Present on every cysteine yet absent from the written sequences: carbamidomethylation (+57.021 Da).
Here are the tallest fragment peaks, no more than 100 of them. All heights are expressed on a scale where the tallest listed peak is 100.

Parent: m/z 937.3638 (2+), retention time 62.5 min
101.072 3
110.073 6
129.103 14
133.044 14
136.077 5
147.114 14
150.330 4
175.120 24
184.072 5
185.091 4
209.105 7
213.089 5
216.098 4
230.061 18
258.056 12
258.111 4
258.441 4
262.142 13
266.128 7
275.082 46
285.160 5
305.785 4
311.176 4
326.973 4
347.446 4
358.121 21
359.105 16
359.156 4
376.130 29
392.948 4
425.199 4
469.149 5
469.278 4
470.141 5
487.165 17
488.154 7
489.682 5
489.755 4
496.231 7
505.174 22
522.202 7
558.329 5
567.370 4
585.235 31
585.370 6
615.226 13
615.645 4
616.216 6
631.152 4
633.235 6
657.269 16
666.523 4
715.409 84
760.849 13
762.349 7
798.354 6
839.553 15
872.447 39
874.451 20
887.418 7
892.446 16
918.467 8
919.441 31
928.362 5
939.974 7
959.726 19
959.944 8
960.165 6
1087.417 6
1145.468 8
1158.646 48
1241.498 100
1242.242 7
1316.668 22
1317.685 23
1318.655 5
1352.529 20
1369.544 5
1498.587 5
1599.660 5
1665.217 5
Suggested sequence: CNTQ[+0.9840]QPGCENVCYDK [almost certain, 99%]
Precursor error: +2.9 ppm
Intensity explained: 45%
Cleavages seen: 10 of 14
From protein: Gap junction alpha-1 protein (GJA1, P17302)
Position in protein: 54-68
Observed mass: 1872.713 Da
Peaks accounted for: y10 (1241.498) | b2 (275.082) | y4 (585.235) | b3 (376.130) | b4 (505.174) | b3-H2O (358.121) | y11-NH3 (1352.529) | b4-H2O (487.165) | PGCENV internal (657.269) | b3-NH3 (359.105) | y1-H2O (129.103) | a1 (133.044) | y1 (147.114) | b5-H2O (615.226) | y2 (262.142) | b2-NH3 (258.056) | b4-NH3 (488.154) | y6 (798.354) | b5 (633.235) | y8 (1087.417) | y11 (1369.544) | parent-H2O 2+ (928.362) | y13 (1599.660) | y12 (1498.587) | imm. Y (136.077) | NT internal (216.098) | y3 (425.199) | Q[+0.9840]Q internal (258.111) | TQ[+0.9840]Q internal (359.156) | imm. Q (101.072)

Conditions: The sample was prepared from Homo sapiens. The sample: material: cell line; strain: A2780. enzyme=trypsin. Fragmentation mode: HCD.